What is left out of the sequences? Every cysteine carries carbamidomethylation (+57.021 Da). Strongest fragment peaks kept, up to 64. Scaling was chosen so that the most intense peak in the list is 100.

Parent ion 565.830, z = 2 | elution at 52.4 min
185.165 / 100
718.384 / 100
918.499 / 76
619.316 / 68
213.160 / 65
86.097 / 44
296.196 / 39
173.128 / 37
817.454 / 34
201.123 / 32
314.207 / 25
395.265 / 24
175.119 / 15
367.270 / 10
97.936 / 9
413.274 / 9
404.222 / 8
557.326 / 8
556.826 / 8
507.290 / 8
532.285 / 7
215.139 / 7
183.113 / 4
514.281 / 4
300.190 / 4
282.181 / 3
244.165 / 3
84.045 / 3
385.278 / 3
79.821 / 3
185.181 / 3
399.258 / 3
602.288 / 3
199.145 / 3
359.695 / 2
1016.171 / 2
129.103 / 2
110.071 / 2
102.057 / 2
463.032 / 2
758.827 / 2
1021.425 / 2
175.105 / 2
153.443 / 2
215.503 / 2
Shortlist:
1. VLTVVSQTQR [0.99]
Theoretical neutral mass: 1129.6455 Da
Intensity explained: 93%
Bond coverage: 7 of 9
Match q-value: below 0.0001
Source protein: Large ribosomal subunit protein uL29 (NEMVEDRAFT_v1g246818, A7SQT2)
Precursor neutral mass: 1129.645 Da
Identified fragments:
ion	m/z
a2	185.165
y6	718.384
y8	918.499
y5	619.316
b2	213.160
imm L/I	86.097
b3-18	296.196
internal TV-28	173.128
y7	817.454
internal TV	201.123
b3	314.207
b4-18	395.265
y1	175.119
b4	413.274
y3	404.222
precursor-18(2+) 13C	557.326
precursor-18(2+)	556.826
y9-18(2+)	507.290
y4	532.285
internal LT	215.139
internal TV-18	183.113
internal TVV	300.190
internal TVV-18	282.181
imm Q-17	84.045
a4	385.278
y5-17	602.288
internal VV	199.145
y6(2+)	359.695

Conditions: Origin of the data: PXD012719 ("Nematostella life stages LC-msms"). Biological source: Nematostella vectensis. Protein cleavage by trypsin. Spectra from Q Exactive, fragmentation method HCD.